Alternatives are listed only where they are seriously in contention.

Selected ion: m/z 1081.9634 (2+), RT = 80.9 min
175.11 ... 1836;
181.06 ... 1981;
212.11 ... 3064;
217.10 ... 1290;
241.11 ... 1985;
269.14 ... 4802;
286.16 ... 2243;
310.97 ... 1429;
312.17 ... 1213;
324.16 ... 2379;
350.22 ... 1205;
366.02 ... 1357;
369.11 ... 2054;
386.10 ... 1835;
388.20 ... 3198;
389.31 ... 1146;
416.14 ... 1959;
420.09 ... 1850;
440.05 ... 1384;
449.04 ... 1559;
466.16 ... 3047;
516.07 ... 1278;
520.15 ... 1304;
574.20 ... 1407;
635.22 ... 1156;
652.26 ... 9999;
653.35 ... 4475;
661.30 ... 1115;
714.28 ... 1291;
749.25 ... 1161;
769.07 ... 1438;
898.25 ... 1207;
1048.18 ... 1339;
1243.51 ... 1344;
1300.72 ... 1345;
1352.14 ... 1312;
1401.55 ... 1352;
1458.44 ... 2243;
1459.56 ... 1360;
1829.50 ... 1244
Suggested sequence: MPGGGFSAGTGGGNTFDGEYQR [90%]
PTMs: none
Monoisotopic mass: 2161.9123 Da
Share of listed intensity explained: 38%
Bond coverage: 7 of 21
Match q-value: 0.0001
Protein: UPF0716 protein FxsA (fxsA, P37147)
Precursor neutral mass: 2161.912 Da
Order not fixed by the main ion series: M1-G3, G4-A8, T10-G11, G12-D17, G18-E19, Y20-Q21
Assignments: y1 (175.11) | b3 (286.16) | y3 (466.16) | y5-NH3 (635.22) | y5 (652.26) | y5 isotope (653.35) | y6-H2O (749.25) | y11 (1243.51) | y13 (1401.55) | y14 (1458.44) | y14 isotope (1459.56)

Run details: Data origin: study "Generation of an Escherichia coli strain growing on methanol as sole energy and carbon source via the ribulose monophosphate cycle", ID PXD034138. Sample origin: Escherichia coli. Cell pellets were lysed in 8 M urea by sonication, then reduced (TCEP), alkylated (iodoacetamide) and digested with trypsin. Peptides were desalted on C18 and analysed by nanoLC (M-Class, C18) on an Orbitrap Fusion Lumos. Conditions of this sample: material: cells. Peptides were generated by digestion with trypsin. Mass spectrometer used: Orbitrap Fusion Lumos. Fragment tolerance: 0.5 m/z.